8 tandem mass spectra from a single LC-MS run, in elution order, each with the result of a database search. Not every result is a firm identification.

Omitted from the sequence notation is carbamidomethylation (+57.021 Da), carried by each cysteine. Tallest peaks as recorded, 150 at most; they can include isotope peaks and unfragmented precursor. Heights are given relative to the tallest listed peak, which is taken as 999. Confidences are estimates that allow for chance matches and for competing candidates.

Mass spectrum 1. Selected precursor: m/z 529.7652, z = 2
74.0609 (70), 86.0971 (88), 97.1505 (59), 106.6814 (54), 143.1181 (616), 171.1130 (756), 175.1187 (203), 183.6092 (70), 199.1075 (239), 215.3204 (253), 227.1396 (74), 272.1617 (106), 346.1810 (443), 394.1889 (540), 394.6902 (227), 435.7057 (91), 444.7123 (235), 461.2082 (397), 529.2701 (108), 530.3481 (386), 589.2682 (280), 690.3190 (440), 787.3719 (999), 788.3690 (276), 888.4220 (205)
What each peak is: 175.12 (y1), 346.18 (y3), 461.21 (y4), 589.27 (y5), 690.32 (y6), 787.37 (y7), 394.19 (y7(2+)), 888.42 (y8), 444.71 (y8(2+)), 171.11 (b2), 272.16 (b3), 435.71 (y8-H2O(2+)), 143.12 (a2), 199.11 (internal TP), 74.06 (imm(T)), 86.10 (imm(L/I)), 394.69 (y7(2+) isotope), 788.37 (y7 isotope)
Best hit: GITPTQN[Deamidated]GNR - 95%
Error: +0.6 ppm
Cleavages seen: 7 of 9

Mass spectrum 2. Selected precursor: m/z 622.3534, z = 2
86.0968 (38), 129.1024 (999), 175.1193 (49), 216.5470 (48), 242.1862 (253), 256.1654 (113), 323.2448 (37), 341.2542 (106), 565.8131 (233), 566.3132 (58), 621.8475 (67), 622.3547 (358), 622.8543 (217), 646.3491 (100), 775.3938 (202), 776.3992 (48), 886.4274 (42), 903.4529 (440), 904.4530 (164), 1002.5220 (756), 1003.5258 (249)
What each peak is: 175.12 (y1), 646.35 (y5), 775.39 (y6), 903.45 (y7), 1002.52 (y8), 565.81 (y9(2+)), 242.19 (b2), 341.25 (b3), 886.43 (y7-NH3), 323.24 (b3-H2O), 622.35 (precursor(2+)), 86.10 (imm(L/I)), 566.31 (y9(2+) isotope), 622.85 (precursor(2+) isotope), 776.40 (y6 isotope), 904.45 (y7 isotope), 1003.53 (y8 isotope)
Best hit: LKVQEQELTR - 90%
Error: -0.8 ppm
Cleavages seen: 6 of 9

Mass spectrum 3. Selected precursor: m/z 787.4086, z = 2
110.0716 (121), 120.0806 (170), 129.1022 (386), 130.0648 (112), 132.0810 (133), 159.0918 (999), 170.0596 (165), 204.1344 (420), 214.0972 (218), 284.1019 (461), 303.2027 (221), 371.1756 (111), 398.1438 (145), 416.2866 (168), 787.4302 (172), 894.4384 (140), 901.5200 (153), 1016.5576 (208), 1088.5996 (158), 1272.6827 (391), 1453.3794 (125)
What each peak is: 204.13 (y2), 303.20 (y3), 416.29 (y4), 1016.56 (y10), 1272.68 (y14), 129.10 (y1-H2O), 284.10 (b2-NH3), 398.14 (b4-NH3), 159.09 (imm(W))
Best hit: WNGGAADAETLALVGK picked at isotope +1 - 90%
Cleavages seen: 5 of 15

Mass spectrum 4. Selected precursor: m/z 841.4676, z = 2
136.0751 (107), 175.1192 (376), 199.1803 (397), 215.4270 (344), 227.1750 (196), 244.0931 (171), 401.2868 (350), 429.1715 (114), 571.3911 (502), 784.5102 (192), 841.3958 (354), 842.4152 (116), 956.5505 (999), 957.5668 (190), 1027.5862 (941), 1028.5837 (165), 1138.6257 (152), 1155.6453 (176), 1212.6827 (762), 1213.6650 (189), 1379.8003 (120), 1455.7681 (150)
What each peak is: no ion series assigned
Best hit: unidentified

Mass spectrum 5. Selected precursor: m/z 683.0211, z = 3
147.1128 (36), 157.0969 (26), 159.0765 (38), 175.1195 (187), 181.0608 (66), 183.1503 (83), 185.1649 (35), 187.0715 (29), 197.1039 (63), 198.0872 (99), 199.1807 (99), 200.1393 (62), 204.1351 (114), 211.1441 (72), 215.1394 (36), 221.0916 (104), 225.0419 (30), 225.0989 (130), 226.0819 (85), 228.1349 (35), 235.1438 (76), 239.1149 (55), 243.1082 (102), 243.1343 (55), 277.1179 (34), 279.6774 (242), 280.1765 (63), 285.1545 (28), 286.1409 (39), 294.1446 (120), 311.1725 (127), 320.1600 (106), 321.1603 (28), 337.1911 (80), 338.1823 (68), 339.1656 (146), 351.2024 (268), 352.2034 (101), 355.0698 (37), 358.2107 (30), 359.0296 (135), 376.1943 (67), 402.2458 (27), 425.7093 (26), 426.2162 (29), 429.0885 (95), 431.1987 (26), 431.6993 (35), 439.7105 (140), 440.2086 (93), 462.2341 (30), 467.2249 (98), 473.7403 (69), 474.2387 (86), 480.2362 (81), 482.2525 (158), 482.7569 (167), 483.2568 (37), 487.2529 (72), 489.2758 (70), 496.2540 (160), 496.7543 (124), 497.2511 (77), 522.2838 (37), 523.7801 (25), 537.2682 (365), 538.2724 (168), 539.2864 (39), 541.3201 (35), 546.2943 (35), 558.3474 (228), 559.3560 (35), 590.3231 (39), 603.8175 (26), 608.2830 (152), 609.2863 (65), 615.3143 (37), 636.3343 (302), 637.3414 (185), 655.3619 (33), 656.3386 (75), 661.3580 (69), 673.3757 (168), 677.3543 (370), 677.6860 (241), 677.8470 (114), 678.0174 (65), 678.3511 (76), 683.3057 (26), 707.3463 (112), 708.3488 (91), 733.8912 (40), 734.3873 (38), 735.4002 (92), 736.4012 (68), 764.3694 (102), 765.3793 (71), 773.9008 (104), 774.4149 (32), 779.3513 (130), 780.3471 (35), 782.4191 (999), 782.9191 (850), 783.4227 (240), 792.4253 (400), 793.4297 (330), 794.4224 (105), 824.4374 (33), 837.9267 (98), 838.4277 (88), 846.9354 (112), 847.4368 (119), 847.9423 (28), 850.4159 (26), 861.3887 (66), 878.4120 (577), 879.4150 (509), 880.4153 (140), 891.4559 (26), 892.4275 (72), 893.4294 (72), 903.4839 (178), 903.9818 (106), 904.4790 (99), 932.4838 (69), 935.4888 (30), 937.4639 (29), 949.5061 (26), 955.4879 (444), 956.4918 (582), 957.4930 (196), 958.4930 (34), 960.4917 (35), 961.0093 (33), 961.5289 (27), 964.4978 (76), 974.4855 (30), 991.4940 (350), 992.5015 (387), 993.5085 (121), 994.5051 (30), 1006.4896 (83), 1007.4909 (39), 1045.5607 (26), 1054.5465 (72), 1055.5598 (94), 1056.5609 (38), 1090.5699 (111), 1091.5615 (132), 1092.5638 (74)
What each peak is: 147.11 (y1), 204.14 (y2), 351.20 (y3), 537.27 (y5), 636.33 (y6), 735.40 (y7), 792.43 (y8), 955.49 (y9), 1054.55 (y10), 157.10 (b2), 228.13 (b3), 608.28 (b6), 707.35 (b7), 764.37 (b8), 878.41 (b9), 439.71 (b9(2+)), 991.49 (b10), 496.25 (b10(2+)), 1090.57 (b11), 462.23 (y4-H2O), 774.41 (y8-H2O), 964.50 (y19-H2O(2+)), 861.39 (b9-NH3), 431.20 (b9-NH3(2+)), 487.25 (b10-H2O(2+)), 200.14 (a3), 850.42 (a9), 285.15 (internal QVG), 286.14 (internal VGE), 320.16 (internal VYG), 321.16 (internal VYG isotope), 352.20 (y3 isotope), 431.70 (b9-NH3(2+) isotope), 440.21 (b9(2+) isotope), 496.75 (b10(2+) isotope), 497.25 (b10(2+) 2nd isotope), 538.27 (y5 isotope), 609.29 (b6 isotope), 637.34 (y6 isotope), 708.35 (b7 isotope), 736.40 (y7 isotope), 765.38 (b8 isotope), 793.43 (y8 isotope), 879.42 (b9 isotope), 880.42 (b9 2nd isotope), 956.49 (y9 isotope), 957.49 (y9 2nd isotope), 958.49 (y9 3rd isotope), 992.50 (b10 isotope), 993.51 (b10 2nd isotope), 994.51 (b10 3rd isotope)
Best hit: VGADHQVGNIVYGVVGEFGK picked at isotope +2 - 99%
Cleavages seen: 15 of 19

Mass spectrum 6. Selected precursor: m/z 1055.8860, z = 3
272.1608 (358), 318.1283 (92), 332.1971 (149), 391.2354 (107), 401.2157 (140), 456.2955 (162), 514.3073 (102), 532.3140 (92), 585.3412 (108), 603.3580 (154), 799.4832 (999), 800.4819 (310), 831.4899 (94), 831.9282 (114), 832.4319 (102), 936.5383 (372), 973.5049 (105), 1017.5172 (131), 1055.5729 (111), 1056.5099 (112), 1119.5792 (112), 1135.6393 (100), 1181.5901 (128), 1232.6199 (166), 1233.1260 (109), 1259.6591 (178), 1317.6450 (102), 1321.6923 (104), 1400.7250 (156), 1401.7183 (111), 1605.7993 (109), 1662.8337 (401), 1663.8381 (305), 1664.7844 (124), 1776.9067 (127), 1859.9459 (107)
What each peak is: 456.30 (y4), 799.48 (y7), 936.54 (y8), 1135.64 (y10), 1605.80 (y14), 1662.83 (y15), 831.93 (y15(2+)), 973.50 (y18(2+)), 1181.59 (y22(2+)), 272.16 (b3), 532.31 (b5), 603.36 (b6), 401.22 (b4-H2O), 514.31 (b5-H2O), 585.34 (b6-H2O), 332.20 (internal IAF), 800.48 (y7 isotope), 832.43 (y15(2+) isotope), 1663.84 (y15 isotope)
Best hit: SIAFLAVTAEESGLLGSGYYAQHPVFPLAR picked at isotope +1 - 90%
Cleavages seen: 11 of 29

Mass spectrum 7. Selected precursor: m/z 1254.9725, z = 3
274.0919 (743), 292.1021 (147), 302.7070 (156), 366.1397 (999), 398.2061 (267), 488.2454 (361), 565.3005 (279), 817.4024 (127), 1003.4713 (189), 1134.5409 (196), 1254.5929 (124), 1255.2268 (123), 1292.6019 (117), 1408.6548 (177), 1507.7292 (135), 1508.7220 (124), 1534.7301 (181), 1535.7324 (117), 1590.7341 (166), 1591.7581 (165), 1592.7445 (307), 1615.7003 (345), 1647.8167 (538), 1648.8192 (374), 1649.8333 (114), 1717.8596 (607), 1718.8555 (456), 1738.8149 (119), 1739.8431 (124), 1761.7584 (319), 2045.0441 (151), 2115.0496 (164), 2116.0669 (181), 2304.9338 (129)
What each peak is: 488.25 (y4), 817.40 (y7), 1003.47 (y9), 1408.65 (y12), 1507.73 (y13), 1717.86 (y15), 2115.05 (y19), 565.30 (b5), 1134.54 (b10), 1292.60 (b12), 1534.73 (b14), 1647.82 (b15), 1508.72 (y13 isotope), 1535.73 (b14 isotope), 1648.82 (b15 isotope), 1649.83 (b15 2nd isotope), 1718.86 (y15 isotope), 2116.07 (y19 isotope)
Best hit: HLSNIPDDEITGLEIPTAQPIVYELADDLTPTDR picked at isotope +1 - 90%
Cleavages seen: 11 of 33

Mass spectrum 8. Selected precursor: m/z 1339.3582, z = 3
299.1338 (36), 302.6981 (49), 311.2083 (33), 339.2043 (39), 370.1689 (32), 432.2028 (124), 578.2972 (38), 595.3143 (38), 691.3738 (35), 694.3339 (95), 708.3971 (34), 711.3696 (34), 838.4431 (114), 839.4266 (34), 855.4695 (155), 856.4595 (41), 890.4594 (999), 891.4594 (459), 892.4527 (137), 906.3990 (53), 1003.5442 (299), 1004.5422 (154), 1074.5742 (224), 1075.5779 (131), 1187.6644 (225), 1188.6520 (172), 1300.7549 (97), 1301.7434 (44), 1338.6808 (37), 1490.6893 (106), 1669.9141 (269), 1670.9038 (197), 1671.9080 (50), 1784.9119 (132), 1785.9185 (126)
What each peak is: 432.20 (y3), 694.33 (y5), 890.46 (y7), 1003.54 (y8), 1074.57 (y9), 1187.66 (y10), 1300.75 (y11), 1669.91 (y15), 1784.91 (y16), 595.31 (b7), 708.40 (b8), 855.47 (b9), 578.30 (b7-NH3), 691.37 (b8-NH3), 838.44 (b9-NH3), 1338.68 (precursor(3+)), 299.13 (internal PNS), 339.20 (internal PAGI), 891.46 (y7 isotope), 1004.54 (y8 isotope), 1075.58 (y9 isotope), 1670.90 (y15 isotope), 1671.91 (y15 2nd isotope), 1785.92 (y16 isotope)
Best hit: ANAPAGILFPQYSTSQNPTSAIDPNSAILALPVYVCPR picked at isotope +2 - 85%; alternatively something unlisted - 15%
Cleavages seen: 12 of 37

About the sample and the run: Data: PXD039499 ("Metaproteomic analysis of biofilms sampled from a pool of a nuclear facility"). Bead-beating extraction, short SDS-PAGE band, reduction and alkylation, trypsin digestion; nanoLC on C18, 60 min gradient, Q Exactive HF data-dependent top20. Digestion: trypsin. What were the spectra measured on? Q Exactive HF.